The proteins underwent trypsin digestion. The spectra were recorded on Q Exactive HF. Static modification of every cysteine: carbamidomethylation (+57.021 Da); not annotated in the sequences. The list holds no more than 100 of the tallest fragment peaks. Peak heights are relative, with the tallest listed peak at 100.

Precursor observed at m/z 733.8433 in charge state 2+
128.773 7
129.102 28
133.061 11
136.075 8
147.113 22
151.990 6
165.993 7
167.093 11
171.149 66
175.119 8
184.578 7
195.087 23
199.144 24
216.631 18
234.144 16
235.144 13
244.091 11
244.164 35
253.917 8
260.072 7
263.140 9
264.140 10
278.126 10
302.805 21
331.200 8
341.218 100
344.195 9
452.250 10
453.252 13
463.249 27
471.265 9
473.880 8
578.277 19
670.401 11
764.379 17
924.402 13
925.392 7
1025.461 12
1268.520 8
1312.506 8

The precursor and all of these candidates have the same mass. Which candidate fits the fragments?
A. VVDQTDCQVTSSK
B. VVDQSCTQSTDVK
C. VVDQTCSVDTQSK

C = VVDQTCSVDTQSK.

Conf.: firm, 99%
Explained peaks:
129.102  y1-H2O
147.113  y1
171.149  a2
199.144  b2
234.144  y2
344.195  y3-H2O
463.249  y4
578.277  y5
764.379  y7
924.402  y8
1025.461  y9
1268.520  y11